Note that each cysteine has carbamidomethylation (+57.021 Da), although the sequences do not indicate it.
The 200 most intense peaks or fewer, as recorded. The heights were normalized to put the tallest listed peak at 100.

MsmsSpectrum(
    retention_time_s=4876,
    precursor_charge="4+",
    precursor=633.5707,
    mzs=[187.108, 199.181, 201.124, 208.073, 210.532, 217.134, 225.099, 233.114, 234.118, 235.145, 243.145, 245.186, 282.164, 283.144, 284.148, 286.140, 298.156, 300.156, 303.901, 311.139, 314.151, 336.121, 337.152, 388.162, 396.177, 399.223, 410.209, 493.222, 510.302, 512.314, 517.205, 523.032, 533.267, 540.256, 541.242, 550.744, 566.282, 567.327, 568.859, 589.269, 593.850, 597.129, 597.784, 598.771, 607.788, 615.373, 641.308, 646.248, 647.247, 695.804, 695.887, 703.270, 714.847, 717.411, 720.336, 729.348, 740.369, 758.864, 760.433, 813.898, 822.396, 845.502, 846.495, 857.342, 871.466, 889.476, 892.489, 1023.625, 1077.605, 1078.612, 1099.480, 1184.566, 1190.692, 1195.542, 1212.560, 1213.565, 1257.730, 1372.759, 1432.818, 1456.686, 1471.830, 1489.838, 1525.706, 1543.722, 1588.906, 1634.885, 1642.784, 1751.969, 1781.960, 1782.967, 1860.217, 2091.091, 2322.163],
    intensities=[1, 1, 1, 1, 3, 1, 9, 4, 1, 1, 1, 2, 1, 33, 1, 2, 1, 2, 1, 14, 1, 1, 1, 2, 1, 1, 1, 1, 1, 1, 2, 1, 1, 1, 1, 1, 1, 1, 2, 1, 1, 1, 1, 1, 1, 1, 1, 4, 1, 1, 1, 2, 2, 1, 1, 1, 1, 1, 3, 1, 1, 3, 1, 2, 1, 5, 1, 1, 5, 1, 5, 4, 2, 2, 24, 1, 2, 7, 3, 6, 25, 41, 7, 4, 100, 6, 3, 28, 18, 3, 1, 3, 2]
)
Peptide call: SHYEEGPGKNLPFSVENKWSLL
Confidence: very strong
PTMs: none
Chemical formula: C116H171N29O35
Theoretical neutral mass: 2530.2492 Da
Error: +1.8 ppm
Explained intensity: 21%
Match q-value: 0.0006
Protein's organism: Homo sapiens
Measured neutral mass: 2530.254 Da
Residues whose order the peaks leave open: S1-H2, P7-G8, P12-F13, N17-S20
Ion assignments: {"225.099": "b2", "245.186": "y2", "388.162": "b3", "493.222": "b9++", "510.302": "int PGKNL", "517.205": "b4", "541.242": "b10-H2O++", "597.784": "b11-H2O++", "646.248": "b5", "647.247": "b5 13C", "703.270": "b6", "720.336": "b13-NH3++", "760.433": "y6", "857.342": "b8", "871.466": "y7-H2O", "889.476": "y7", "1099.480": "b10", "1184.566": "a11", "1195.542": "b11-NH3", "1212.560": "b11", "1213.565": "b11 13C", "1456.686": "b13", "1525.706": "b14-H2O", "1543.722": "b14", "1642.784": "b15"}

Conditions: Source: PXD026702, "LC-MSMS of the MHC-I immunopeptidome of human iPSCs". The sample is from Homo sapiens. The sample: strain: Fibro-iPSC; material: cells; treatment: untreated; extract: MHC class I immunoprecipitation (W6/32). Digestion enzyme: none used. For these measurements the instrument was Q Exactive HF.